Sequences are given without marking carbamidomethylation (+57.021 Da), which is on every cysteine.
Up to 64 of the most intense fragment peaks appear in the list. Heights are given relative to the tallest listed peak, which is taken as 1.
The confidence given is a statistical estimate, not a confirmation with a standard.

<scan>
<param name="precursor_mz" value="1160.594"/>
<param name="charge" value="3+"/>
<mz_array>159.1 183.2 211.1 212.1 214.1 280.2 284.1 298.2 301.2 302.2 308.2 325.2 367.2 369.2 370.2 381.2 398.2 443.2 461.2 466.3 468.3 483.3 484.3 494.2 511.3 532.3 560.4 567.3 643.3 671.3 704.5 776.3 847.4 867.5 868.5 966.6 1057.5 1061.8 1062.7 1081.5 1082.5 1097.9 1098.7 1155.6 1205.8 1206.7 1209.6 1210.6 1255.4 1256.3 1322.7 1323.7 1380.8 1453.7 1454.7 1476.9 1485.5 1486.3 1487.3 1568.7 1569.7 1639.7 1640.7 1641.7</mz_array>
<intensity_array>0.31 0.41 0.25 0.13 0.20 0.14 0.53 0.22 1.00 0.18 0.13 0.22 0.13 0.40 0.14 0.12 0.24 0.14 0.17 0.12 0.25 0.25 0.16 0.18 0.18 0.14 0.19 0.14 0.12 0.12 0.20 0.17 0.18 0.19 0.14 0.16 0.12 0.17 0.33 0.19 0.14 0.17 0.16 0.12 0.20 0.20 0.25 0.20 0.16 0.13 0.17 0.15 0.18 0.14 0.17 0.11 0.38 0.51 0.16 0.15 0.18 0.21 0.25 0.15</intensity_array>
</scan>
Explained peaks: y3 +TLK(+8) (369.2); y4 +V (468.3); y5 +V (567.3); y6 +H (704.5); y7 +Y (867.5); y8 +V (966.6); y9 +D (1081.5); y10 +Q (1209.6); y11 +L (1322.7); y12 +M (1453.7); y13 +D (1568.7); y14 +A (1639.7); y20^2+ (1097.9); y22^2+ +TD (1205.8); y23^2+ +V (1255.4); y27^2+ (1485.5); b2 +WN (301.2); b3 +P (398.2); b4 +L (511.3); b13 (1454.7); b14 +D (1569.7); b15 +A (1640.7); b3-17 (381.2); b4-17 (494.2); a4 (483.3); b2-17 or y5^2+ (284.1); W immonium (159.1); y3 13C (370.2); y9 13C (1082.5); y10 13C (1210.6); y11 13C (1323.7); b15 13C (1641.7)
Proposed peptides:
1. WNPLPLSYVTDAPDATVADMLQDVYHVVTLK(+8) [confident]
Modifications: a heavy SILAC label on K31
Elemental formula: C153[13C]6H243N35[15N]2O48S
Theoretical neutral mass: 3478.7574 Da
Matched intensity: 56%
Bonds covered: 21 of 30
Source protein: DNA-binding protein SATB2 (SATB2, Q9UPW6)
Residues: 123-153
Taxon: Homo sapiens
Residues the ladder does not order: W1-N2, P5-Y8, T10-D11, A12-P13, T16-V17, T29-K31

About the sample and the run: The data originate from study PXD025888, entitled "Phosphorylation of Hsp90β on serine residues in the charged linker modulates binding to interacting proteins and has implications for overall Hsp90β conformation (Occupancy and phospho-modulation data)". Organism: Homo sapiens. Mass spectrometer: Orbitrap Fusion. Fragment masses are of low resolution, good to about 0.5 m/z.